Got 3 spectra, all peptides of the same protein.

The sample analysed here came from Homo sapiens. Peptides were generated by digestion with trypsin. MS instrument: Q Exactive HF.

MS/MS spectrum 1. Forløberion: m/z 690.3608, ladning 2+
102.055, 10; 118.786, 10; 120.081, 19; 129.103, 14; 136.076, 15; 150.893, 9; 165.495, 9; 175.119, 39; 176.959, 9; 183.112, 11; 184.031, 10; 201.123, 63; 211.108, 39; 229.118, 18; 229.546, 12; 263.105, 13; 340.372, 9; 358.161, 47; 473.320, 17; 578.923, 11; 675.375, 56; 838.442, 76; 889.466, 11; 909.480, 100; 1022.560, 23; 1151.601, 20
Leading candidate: EVEIAYSDVAKR
Confidence: 0.99
Alternatives: none found
Ion assignments:
102.055,a1
136.076,immonium Y
175.119,y1
201.123,a2
211.108,b2-H2O
229.118,b2
358.161,b3
473.320,y4
675.375,y6
838.442,y7
909.480,y8
1022.560,y9
1151.601,y10

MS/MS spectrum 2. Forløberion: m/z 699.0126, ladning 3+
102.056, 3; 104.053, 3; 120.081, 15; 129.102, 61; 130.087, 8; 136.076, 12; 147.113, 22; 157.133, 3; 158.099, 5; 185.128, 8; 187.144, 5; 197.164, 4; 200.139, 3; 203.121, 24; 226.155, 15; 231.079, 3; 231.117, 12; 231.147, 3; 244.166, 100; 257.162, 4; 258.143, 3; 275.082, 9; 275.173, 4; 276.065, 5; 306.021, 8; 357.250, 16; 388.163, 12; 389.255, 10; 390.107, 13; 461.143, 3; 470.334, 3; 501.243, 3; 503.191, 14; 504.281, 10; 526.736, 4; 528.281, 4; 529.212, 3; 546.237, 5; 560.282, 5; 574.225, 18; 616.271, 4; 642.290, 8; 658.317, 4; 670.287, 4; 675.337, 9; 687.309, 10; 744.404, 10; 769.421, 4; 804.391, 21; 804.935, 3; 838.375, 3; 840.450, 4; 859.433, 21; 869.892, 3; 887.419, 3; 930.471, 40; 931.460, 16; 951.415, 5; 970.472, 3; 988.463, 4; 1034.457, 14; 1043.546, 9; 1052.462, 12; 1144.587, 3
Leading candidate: KFLDGNEM(+15.99)TLADC(+57.02)NLLPK
Confidence: 0.99
Alternatives: none found
Ion assignments:
102.056,immonium E
104.053,immonium M
120.081,immonium F
129.102,y1-H2O
130.087,y1-NH3
147.113,y1
157.133,int(LA-CO)
185.128,int(LA)
226.155,y2-H2O
244.166,y2
275.082,int(C(+57.02)N)
276.065,int(DC(+57.02))
357.250,y3
388.163,int(C(+57.02)NL)
389.255,b3
390.107,int(DC(+57.02)N)
461.143,int(ADC(+57.02)N)
470.334,y4
503.191,int(DC(+57.02)NL)
504.281,b4
526.736,b9++
658.317,b6-NH3
675.337,b6
744.404,y6
804.391,b7
859.433,y7
869.892,b15++
887.419,b8-CH4SO
930.471,y8
951.415,b8
1034.457,b9-H2O
1043.546,y9
1052.462,b9
1144.587,y10

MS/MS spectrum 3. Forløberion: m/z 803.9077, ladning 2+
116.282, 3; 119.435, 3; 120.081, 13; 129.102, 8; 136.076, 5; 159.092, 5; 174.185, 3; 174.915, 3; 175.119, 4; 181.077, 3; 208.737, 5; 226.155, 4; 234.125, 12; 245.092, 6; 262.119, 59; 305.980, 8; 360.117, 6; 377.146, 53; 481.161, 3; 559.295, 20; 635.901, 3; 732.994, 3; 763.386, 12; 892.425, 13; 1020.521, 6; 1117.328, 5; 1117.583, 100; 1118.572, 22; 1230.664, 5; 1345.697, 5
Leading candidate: NFDIPKEMTGIWR
Confidence: 0.99
Alternatives: none found
Ion assignments:
120.081,immonium F
159.092,immonium W
175.119,y1
226.155,int(PK)
234.125,a2
245.092,b2-NH3
262.119,b2
360.117,b3-NH3
377.146,b3
559.295,y9++
763.386,y6
892.425,y7
1020.521,y8
1117.583,y9
1230.664,y10
1345.697,y11

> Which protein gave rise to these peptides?
Chloride intracellular channel protein 4 (CLIC4, Q9Y696).

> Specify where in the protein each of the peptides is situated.
KFLDGNEMTLADCNLLPK (177-194), NFDIPKEMTGIWR (207-219), EVEIAYSDVAKR (239-250).

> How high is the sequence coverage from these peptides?
17% of the sequence (43 out of 253 residues).